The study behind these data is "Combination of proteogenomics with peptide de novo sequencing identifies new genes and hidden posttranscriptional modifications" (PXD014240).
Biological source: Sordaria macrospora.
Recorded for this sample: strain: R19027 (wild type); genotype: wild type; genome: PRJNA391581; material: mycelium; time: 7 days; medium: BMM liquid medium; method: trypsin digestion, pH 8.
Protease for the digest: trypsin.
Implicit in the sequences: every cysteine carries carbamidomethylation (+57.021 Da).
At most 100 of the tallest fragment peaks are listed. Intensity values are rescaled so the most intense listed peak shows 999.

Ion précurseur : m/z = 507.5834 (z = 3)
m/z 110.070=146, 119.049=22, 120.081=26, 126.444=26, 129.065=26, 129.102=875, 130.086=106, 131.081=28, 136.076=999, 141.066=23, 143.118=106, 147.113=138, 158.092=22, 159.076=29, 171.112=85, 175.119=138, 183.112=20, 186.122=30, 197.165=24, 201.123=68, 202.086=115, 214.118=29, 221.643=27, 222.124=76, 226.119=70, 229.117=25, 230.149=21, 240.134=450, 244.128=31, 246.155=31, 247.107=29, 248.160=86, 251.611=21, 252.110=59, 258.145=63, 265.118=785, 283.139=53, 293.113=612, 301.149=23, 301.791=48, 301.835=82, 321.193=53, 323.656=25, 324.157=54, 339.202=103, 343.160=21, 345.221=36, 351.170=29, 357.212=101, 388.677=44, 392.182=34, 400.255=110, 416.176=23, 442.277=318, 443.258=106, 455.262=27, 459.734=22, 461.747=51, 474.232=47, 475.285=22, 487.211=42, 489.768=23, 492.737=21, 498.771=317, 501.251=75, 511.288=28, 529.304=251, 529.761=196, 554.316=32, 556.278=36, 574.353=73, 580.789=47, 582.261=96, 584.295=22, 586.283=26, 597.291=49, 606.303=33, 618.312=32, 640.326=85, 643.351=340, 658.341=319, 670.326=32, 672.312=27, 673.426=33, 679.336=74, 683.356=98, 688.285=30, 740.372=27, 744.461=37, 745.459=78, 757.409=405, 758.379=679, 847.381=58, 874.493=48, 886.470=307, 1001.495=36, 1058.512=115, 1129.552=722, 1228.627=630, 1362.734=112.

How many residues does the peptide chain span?
A total of 14 residues.

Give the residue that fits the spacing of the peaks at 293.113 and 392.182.
The two peaks differ by 99.069; this matches valine (V), residue mass 99.068.

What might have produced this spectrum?
YEVAGDKDNSPVAR
Match probability: 99%

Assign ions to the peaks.
175.119 (y(1)); 246.155 (y(2)); 345.221 (y(3)); 442.277 (y(4)); 221.643 (y(4) 2+); 529.304 (y(5)); 643.351 (y(6)); 758.379 (y(7)); 886.470 (y(8)); 1001.495 (y(9)); 501.251 (y(9) 2+); 1058.512 (y(10)); 529.761 (y(10) 2+); 1129.552 (y(11)); 1228.627 (y(12)); 679.336 (y(13) 2+); 293.113 (b(2)); 392.182 (b(3)); 158.092 (y(1)-NH3); 740.372 (y(7)-H2O); 492.737 (y(9)-NH3 2+); 556.278 (y(11)-H2O 2+); 606.303 (y(12)-NH3 2+); 670.326 (y(13)-H2O 2+); 265.118 (a(2)); 129.065 (internal-AG); 143.118 (internal-VA-CO); 171.112 (internal-VA); 201.123 (internal-EV-CO); 229.117 (internal-EV); 244.128 (internal-DK); 301.149 (internal-GDK); 343.160 (internal-VAGD); 416.176 (internal-GDKD); 136.076 (imm(Y))

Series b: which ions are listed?
b2 and b3.

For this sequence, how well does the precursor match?
The theoretical m/z is 507.5828, which gives an error of +1.1 ppm.

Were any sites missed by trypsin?
1, namely after K7.